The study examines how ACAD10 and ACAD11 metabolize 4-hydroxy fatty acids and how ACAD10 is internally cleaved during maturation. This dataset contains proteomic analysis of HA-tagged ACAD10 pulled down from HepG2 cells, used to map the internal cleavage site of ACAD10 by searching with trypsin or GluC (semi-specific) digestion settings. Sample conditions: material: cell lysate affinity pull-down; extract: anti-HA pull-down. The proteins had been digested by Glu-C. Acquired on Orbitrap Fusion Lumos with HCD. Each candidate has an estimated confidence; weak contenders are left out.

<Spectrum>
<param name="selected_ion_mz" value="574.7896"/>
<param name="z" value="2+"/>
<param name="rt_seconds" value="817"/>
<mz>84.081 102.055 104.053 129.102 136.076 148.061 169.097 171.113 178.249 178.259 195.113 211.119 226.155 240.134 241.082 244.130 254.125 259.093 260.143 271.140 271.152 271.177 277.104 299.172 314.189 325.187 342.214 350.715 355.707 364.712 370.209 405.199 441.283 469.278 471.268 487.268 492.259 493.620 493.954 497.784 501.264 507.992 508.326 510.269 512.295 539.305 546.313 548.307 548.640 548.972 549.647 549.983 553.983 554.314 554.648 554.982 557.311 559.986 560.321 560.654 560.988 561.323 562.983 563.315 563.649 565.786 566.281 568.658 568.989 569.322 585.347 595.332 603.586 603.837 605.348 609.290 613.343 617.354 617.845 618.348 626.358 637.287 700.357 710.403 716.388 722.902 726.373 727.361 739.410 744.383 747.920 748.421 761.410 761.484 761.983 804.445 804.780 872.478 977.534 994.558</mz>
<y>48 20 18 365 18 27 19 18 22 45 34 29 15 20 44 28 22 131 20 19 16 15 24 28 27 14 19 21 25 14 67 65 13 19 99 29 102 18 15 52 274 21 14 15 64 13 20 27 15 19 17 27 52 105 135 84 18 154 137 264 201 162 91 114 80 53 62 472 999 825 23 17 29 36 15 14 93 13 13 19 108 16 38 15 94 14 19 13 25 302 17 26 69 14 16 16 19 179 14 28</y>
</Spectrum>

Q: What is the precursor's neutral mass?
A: 1147.565 Da, the result of (m/z minus 1.00728) times 2.

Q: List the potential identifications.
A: NRLQTMKEE, probability 0.99

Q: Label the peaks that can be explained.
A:
m/z 744.383: b6
m/z 501.264: b8^2
m/z 872.478: b7
m/z 259.093: y2-H2O
m/z 492.259: b8-H2O^2
m/z 716.388: a6
m/z 613.343: b5
m/z 405.199: y3
m/z 512.295: b4
m/z 566.281: p-NH3^2
m/z 565.786: p-H2O^2
m/z 84.081: K-NH3 immonium
m/z 148.061: y1
m/z 277.104: y2
m/z 585.347: a5
m/z 254.125: b2-NH3
m/z 102.055: E immonium
m/z 726.373: b6-H2O
m/z 104.053: M immonium
m/z 595.332: b5-H2O
m/z 271.152: b2
m/z 637.287: y5
m/z 727.361: b6-NH3

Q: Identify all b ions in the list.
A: b2, b4, b5, b6, b7 and b8.

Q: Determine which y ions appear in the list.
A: y1, y2, y3 and y5.